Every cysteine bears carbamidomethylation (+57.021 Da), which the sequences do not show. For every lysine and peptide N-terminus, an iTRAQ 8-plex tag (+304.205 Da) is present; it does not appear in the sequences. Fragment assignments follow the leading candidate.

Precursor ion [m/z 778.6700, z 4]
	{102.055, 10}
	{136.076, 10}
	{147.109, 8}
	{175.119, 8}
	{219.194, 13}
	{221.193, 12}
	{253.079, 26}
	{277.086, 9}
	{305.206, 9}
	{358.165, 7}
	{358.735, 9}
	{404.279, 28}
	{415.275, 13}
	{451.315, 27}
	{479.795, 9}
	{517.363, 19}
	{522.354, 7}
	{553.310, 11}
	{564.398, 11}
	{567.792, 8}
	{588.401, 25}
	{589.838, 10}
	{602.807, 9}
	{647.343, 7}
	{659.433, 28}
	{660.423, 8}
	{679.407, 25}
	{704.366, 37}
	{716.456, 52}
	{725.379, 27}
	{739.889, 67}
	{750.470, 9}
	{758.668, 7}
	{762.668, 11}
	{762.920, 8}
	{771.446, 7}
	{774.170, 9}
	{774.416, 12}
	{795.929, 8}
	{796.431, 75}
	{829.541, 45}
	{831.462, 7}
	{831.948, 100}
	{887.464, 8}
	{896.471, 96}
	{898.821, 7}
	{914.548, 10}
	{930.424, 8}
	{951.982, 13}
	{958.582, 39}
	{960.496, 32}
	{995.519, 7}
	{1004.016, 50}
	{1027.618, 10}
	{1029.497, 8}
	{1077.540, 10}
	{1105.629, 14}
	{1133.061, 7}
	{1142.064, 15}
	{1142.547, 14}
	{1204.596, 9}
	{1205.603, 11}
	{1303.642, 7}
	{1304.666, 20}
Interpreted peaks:
imm. E: 102.055
internal EM(+15.99): 277.086
b1: 404.279
y1: 451.315
b2: 517.363
y2: 522.354
b3: 588.401
y7(2+): 589.838
y8(2+): 647.343
b4: 659.433
y9(2+): 704.366
b5: 716.456
y10(2+): 739.889
p-64(4+): 762.668
p-64(4+)+i: 762.920
p-18(4+): 774.170
p-17(4+): 774.416
y11(2+): 796.431
b6: 829.541
y12(2+): 831.948
y13-18(2+): 887.464
y13(2+): 896.471
y14-17(2+): 951.982
b7: 958.582
y14(2+): 960.496
y15(2+): 1004.016
y16(2+): 1077.540
b8: 1105.629
y17-18(2+): 1133.061
y17(2+): 1142.064
Best hit: VLAAGIEM(+15.99)SQEALANDEIEREAK (confidence 99%)
Mods: oxidation on M8
Elemental formula: C118[13C]14H223N35[15N]2O46S
Error: +4.2 ppm
Protein: Uncharacterized protein (PHATRDRAFT_45653, B7FYE8)
Measured neutral mass: 3110.651 Da

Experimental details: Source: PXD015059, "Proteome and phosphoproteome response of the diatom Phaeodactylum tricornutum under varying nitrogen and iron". The origin of the sample is Phaeodactylum tricornutum. Conditions of this sample: material: cells. Proteolytic enzyme: trypsin. The mass spectrometer was LTQ Orbitrap Velos.